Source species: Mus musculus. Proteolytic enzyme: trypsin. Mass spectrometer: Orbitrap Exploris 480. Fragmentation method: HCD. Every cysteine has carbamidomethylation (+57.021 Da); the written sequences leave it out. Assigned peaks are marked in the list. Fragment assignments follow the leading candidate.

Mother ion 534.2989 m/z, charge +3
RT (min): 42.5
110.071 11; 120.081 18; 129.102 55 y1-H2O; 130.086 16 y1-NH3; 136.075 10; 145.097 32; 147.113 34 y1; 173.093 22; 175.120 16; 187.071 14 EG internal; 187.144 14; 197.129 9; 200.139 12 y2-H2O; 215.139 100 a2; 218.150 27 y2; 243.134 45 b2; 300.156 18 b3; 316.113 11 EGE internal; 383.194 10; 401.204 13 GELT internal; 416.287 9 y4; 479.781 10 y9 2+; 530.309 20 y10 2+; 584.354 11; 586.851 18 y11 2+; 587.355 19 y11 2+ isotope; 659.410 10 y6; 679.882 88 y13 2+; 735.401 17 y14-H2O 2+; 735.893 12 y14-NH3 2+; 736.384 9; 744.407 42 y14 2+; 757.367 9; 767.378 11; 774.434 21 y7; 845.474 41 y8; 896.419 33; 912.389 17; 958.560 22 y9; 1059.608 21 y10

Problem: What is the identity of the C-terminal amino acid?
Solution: K (lysine).

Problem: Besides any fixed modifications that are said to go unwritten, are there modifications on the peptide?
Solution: No modification to report.

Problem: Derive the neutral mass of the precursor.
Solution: By the relation M = (m/z − 1.00728) × 3, M is 1599.875 Da.

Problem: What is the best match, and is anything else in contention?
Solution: LEGELTLADKDVVAK (confidence 0.99)

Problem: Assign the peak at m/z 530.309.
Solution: Identity of m/z 530.309: y10 2+ - the last 10 residues (TLADKDVVAK), charge 2+.

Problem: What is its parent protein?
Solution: AHNAK nucleoprotein 2 (Ahnak2, A0A7N9VR94), residues 476 to 490.